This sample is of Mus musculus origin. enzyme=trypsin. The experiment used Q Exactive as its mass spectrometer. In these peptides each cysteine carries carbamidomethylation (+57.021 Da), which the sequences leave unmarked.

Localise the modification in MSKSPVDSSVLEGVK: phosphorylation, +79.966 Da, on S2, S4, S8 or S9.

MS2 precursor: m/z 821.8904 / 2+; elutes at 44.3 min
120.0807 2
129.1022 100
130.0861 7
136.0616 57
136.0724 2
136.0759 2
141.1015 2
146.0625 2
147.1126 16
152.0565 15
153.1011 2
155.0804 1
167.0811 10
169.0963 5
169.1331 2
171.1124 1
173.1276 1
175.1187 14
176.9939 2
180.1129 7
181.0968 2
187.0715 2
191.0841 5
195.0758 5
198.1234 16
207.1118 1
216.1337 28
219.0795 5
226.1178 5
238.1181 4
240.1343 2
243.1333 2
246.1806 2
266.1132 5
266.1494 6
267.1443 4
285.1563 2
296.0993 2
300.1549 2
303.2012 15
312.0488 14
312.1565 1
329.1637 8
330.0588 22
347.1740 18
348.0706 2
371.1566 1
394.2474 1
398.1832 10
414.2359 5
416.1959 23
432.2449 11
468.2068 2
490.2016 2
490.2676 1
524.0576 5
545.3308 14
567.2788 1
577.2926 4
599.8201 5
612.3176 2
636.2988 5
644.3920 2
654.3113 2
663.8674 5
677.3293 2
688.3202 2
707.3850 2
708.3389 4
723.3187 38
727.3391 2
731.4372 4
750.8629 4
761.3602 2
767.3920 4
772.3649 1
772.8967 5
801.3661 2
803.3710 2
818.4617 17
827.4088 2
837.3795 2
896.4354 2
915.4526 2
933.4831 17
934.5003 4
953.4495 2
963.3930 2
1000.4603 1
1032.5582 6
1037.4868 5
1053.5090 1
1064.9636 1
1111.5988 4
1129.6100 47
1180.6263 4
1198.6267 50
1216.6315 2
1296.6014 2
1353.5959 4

The site that agrees with b2 at 219.0795, b3 at 347.1740 and y12 at 1296.6014 is S4 and not S2. ion(s): y8 at 818.4617, y9 at 933.4831 and y11 at 1129.6100 | fits: S4 | does not fit: S8. The evidence from y8 at 818.4617, y9 at 933.4831 and y11 at 1129.6100 fits S4 and not S9. With the modification at S4, the peptide reads MSKS[Phospho]PVDSSVLEGVK.

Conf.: almost certain
Fragment matches: 147.11 y1 | 246.18 y2 | 303.20 y3 | 432.24 y4 | 545.33 y5 | 644.39 y6 | 731.44 y7 | 818.46 y8 | 933.48 y9 | 1032.56 y10 | 1129.61 y11 | 1296.60 y12 | 219.08 b2 | 347.17 b3 | 129.10 y1-H2O | 130.09 y1-NH3 | 414.24 y4-H2O | 1111.60 y11-H2O | 1198.63 y12-H3PO4 | 599.82 y12-H3PO4++ | 663.87 y13-H3PO4++ | 707.39 y14-H3PO4++ | 329.16 b3-H2O | 416.20 b4-H3PO4 | 612.32 b6-H3PO4 | 727.34 b7-H3PO4 | 191.08 a2 | 772.90 prec-H3PO4++ | 300.15 int. LEG | 312.16 int. PVD